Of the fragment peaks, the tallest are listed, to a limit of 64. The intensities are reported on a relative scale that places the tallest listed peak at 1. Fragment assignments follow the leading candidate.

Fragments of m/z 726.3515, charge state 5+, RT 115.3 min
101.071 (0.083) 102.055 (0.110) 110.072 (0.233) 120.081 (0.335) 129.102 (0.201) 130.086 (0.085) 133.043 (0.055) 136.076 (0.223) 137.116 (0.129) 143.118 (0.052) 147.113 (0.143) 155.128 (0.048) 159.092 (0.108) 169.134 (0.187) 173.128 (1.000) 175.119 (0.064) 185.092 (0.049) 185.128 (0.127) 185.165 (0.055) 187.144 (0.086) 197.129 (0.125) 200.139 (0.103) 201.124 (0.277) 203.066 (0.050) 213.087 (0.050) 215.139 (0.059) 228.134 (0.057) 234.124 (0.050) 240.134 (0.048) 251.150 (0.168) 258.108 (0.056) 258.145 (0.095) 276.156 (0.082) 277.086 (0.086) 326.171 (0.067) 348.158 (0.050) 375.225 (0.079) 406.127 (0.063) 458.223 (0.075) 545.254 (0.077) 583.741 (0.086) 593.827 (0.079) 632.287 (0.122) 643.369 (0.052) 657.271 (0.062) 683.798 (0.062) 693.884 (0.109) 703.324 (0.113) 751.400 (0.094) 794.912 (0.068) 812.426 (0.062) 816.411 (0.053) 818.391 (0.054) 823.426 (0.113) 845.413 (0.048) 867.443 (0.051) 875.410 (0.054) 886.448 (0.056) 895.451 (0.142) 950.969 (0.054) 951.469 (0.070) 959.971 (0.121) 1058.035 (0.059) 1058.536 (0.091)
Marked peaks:
mz,ion
147.113,y1
276.156,y2
375.225,y3
818.391,y8
593.827,y11(2+)
693.884,y13(2+)
751.400,y14(2+)
794.912,y15(2+)
823.426,y16(2+)
895.451,y18(2+)
959.971,y19(2+)
1058.035,y21(2+)
201.124,b2
348.158,b3
683.798,b12(2+)
129.102,y1-18
130.086,y1-17
258.145,y2-18
886.448,y18-18(2+)
950.969,y19-18(2+)
951.469,y19-17(2+)
173.128,a2
169.134,int(PV-28)
185.092,int(PS)
197.129,int(PV)
203.066,int(SD)
251.150,int(HI)
277.086,int(M[Oxidation]E)
326.171,int(PVE)
406.127,int(M[Oxidation]EE)
102.055,E immonium
110.072,H immonium
120.081,F immonium
133.043,C(cam) immonium
1058.536,y21(2+) isotope
First choice: SIM[Oxidation]EEC[Carbamidomethyl]GGVHIHFPVEGSGSDTVVIRGPSSDVEK
Confidence: fairly confident, 90%
Other candidates: none
PTMs: oxidation on M3 and carbamidomethylation on C6 | Explained intensity: 68% | Source protein: Vigilin (HDLBP, Q00341) | Residues: 678-711 | Measured neutral mass: 3626.721 Da | Residues whose order the peaks leave open: S1-I2, E4-H12, P14-V15, G17-S18, T22-V23, V24-R26, G27-D31

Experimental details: The sample analysed here came from Homo sapiens. Sample details: material: breast tumour tissue (FFPE) spiked with super-SILAC mix. The proteins underwent trypsin digestion. Fragment ions were generated by HCD.